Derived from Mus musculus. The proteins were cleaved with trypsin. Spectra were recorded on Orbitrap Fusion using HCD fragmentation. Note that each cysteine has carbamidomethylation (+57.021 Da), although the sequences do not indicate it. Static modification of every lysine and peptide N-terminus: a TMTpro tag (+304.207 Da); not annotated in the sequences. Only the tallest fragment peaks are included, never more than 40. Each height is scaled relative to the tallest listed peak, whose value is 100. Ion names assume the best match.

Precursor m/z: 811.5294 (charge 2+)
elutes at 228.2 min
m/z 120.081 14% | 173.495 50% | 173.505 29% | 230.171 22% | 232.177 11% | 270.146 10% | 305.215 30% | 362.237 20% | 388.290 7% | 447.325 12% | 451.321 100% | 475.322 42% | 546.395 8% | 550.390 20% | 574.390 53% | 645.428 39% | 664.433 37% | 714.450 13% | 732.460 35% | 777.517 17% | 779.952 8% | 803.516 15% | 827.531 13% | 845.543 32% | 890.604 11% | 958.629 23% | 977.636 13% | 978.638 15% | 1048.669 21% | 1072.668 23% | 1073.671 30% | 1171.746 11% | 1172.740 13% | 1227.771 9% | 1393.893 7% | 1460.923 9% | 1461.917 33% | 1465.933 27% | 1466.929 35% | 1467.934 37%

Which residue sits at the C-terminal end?
K = lysine.

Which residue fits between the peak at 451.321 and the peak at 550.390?
The two peaks differ by 99.069; this matches valine (V), residue mass 99.068.

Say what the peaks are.
451.32: y1, 550.39: y2, 664.43: y3, 777.52: y4, 890.60: y5, 977.64: y6, 1048.67: y7, 362.24: b1, 475.32: b2, 574.39: b3, 645.43: b4, 732.46: b5, 845.54: b6, 958.63: b7, 1072.67: b8, 1171.75: b9, 714.45: b5-H2O, 827.53: b6-H2O, 447.33: a2, 546.40: a3, 305.22: cleaved tag, 978.64: y6 isotope, 1073.67: b8 isotope, 1172.74: b9 isotope

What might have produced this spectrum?
GLVASLINVK
ID confidence: 99%